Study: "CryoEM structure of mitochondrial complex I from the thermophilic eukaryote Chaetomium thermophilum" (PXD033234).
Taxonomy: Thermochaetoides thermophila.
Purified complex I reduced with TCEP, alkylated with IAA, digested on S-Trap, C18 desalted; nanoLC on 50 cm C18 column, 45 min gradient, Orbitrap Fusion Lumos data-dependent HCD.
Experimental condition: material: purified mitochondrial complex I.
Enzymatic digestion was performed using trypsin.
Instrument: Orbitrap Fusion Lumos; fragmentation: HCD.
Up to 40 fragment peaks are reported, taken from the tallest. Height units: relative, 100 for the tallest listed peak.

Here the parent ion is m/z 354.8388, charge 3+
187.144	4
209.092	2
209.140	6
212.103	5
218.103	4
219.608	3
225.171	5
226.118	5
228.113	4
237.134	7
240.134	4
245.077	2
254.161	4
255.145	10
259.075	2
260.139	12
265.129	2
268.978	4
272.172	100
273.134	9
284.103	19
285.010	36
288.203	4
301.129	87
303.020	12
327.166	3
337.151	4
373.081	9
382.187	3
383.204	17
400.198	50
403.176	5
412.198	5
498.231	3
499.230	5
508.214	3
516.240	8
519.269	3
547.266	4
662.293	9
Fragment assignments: int. HV-CO 209.140, int. HV 237.134, int. DE 245.077, y2-H2O 254.161, y2-NH3 255.145, b4-H2O^2+ 265.129, y2 272.172, a2 273.134, b2 301.129, b3-H2O 382.187, y3-H2O 383.204, b3 400.198, y4-H2O 498.231, int. HVFD 499.230, y4 516.240, a4 519.269, b4 547.266, b5 662.293
Candidate: YHVFDEPR, probability 99%
PTMs: none | Error: +1.4 ppm | Share of listed intensity explained: 68% | Bond coverage: 5 of 7 | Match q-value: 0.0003 | Source protein: Calcofluor white hypersensitive protein (CTHT_0020100, G0S388) | Location: 952-959 | Order not shown by the fragments: Y1-H2, P7-R8